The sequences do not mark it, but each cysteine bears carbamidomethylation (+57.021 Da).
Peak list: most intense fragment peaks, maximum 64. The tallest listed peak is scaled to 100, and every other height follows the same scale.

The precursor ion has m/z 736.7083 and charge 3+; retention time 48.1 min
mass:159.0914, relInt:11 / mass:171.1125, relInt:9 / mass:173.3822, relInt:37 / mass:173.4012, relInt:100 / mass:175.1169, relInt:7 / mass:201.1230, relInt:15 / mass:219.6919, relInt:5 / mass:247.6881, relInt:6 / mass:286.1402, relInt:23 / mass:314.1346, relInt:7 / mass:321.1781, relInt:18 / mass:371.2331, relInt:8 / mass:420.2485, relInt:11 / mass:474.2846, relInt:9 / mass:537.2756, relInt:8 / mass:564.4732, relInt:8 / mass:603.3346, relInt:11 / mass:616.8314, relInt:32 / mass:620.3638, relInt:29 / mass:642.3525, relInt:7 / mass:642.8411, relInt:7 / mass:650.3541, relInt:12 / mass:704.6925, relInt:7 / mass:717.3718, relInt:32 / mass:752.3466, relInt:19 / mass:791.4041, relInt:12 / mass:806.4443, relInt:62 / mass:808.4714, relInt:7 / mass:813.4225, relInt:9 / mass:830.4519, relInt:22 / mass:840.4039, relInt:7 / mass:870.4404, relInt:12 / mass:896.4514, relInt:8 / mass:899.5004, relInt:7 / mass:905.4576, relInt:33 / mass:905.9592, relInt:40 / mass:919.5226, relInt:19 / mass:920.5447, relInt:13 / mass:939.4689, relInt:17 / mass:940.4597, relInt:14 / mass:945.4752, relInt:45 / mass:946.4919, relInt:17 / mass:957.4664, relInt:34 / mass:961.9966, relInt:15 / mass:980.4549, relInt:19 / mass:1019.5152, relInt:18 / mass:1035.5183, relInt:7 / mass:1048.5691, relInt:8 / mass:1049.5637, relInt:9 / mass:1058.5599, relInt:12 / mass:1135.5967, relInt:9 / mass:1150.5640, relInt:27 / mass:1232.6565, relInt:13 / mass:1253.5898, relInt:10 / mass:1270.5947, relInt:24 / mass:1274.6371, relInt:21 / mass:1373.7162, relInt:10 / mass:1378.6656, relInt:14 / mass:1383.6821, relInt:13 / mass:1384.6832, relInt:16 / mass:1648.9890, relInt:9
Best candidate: GIDIPMHAVTDIDLNELWR - 99%
Modifications: none
Elemental formula: C98H154N26O30S
Precursor mass error: -0.6 ppm
Intensity explained: 37%
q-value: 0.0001
Protein: Glutamyl-tRNA(Gln) amidotransferase subunit A (gatA2, A0A0D8FT49)
Residues: 208-226
Annotation: imm. W 159.09, b2+ 171.11, y1+ 175.12, b3+ 286.14, y3+ 474.28, y4+ 603.33, y5+ 717.37, y13++ 791.40, y6-NH3+ 813.42, y6+ 830.45, y15-H2O++ 896.45, y15++ 905.46, y15++ M+1 905.96, y7+ 945.48, y16++ 962.00, y17++ 1019.52, b10+ 1035.52, y8+ 1058.56, b11+ 1150.56, y10+ 1274.64, y11+ 1373.72, b13+ 1378.67

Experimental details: The sample comes from Ferrimicrobium acidiphilum DSM 19497. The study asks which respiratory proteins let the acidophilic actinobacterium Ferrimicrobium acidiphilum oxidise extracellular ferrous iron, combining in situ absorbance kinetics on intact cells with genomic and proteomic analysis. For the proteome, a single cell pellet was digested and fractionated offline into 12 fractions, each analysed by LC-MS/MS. Cleaved with trypsin. The instrument in this experiment was Orbitrap Fusion; ions were fragmented by HCD.